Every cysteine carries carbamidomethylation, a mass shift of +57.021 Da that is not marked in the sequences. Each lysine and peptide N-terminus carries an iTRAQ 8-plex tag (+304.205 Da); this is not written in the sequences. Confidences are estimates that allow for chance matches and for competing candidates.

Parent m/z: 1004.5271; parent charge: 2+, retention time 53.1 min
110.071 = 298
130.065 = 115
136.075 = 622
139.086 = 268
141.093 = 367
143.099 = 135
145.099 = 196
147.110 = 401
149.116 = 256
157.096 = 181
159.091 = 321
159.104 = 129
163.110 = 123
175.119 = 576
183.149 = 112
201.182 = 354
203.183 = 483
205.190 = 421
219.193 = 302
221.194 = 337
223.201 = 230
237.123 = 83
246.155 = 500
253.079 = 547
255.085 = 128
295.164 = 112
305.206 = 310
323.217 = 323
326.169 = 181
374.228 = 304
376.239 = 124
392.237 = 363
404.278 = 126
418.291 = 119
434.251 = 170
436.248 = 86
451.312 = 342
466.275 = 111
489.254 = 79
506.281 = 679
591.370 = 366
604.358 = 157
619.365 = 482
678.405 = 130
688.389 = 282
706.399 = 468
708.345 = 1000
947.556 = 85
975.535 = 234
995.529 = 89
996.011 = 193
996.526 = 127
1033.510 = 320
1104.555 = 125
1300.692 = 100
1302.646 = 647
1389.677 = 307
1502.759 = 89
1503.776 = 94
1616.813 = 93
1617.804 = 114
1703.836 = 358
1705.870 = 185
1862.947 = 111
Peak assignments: y1+ +R (175.119), y2+ +A (246.155), y5+ +FWE (708.345), y8+ +PLD (1033.510), y9+ +A (1104.555), y11+ +PT (1302.646), y12+ +S (1389.677), y13+ +L (1502.759), y14+ +N (1616.813), b2+ +SN (506.281), b3+ +L (619.365), b4+ +S (706.399), b7+ +PTA (975.535), b10+ +PLD (1300.692), b2-NH3+ (489.254), b4-H2O+ (688.389), a3+ (591.370), a4+ (678.405), p-H2O++ (995.529), p-NH3++ (996.011), int PLD (326.169), imm. W (159.091), y14+ iso1 (1617.804)
ID: SNLSPTAPLDFWEAR - 0.99
Mods: only the fixed ones | Calculated monoisotopic mass: 2007.0368 Da | Error: +1.4 ppm | Explained intensity: 43% | Precursor neutral mass: 2007.040 Da

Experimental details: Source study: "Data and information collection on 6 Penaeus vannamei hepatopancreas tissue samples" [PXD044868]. Sample organism: Penaeus vannamei. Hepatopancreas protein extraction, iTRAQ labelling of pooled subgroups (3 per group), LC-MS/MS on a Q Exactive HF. Sample conditions: material: hepatopancreas; treatment: white spot syndrome virus infection; time: 12 h post infection. Cleavage enzyme: trypsin. These spectra were measured on Q Exactive HF.